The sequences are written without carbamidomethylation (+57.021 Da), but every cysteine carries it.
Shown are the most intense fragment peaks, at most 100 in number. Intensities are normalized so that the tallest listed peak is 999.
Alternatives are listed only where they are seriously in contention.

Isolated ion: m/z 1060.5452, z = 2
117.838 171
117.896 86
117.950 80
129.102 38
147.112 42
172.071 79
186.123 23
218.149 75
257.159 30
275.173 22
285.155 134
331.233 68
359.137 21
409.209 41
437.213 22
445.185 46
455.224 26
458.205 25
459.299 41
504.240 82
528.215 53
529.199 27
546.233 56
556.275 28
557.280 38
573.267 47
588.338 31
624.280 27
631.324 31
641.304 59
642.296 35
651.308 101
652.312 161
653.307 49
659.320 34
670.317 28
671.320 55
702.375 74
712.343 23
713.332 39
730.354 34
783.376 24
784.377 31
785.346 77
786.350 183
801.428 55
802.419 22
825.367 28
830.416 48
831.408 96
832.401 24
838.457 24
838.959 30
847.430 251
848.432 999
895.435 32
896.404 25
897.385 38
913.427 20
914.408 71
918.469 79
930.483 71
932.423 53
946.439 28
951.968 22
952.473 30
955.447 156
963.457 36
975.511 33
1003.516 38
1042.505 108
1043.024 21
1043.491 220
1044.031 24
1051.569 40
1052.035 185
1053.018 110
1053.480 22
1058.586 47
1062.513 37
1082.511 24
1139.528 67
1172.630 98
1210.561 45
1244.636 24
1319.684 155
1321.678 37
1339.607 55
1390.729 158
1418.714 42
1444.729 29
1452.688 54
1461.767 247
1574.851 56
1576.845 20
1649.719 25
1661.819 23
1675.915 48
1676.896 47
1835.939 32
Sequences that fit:
1. NGLCTIAAFNKEVNEQLAK (confidence 0.99)
Elemental formula: C91H150N26O30S | Calculated monoisotopic mass: 2119.0732 Da | Explained intensity: 40% | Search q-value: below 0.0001 | Observed mass: 2119.076 Da | Order not fixed by the main ion series: E12-V13
Fragment ions: 147.112 y1, 218.149 y2, 331.233 y3, 459.299 y4, 588.338 y5, 702.375 y6, 930.483 y8, 1058.586 y9, 1172.630 y10, 1319.684 y11, 1390.729 y12, 1461.767 y13, 1574.851 y14, 1675.915 y15, 838.457 y15^2+, 1835.939 y16, 918.469 y16^2+, 1003.516 y18^2+, 172.071 b2, 285.155 b3, 445.185 b4, 546.233 b5, 659.320 b6, 730.354 b7, 1062.513 b10, 1418.714 b13, 1661.819 b15, 831.408 b15^2+, 895.435 b16^2+, 951.968 b17^2+, 129.102 y1-18, 1444.729 y13-17, 528.215 b5-18, 529.199 b5-17, 641.304 b6-18, 642.296 b6-17, 712.343 b7-18, 713.332 b7-17, 783.376 b8-18, 784.377 b8-17, 651.308 b12-18^2+, 257.159 a3, 631.324 a6, 1052.035 prec-17^2+, 838.959 y15^2+ isotope, 952.473 b17^2+ isotope

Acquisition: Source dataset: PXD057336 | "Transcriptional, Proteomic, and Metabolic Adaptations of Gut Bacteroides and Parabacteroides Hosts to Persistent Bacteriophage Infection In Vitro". Digestion of the proteins employed trypsin. MS instrument: Orbitrap Exploris 480 | fragmentation: HCD.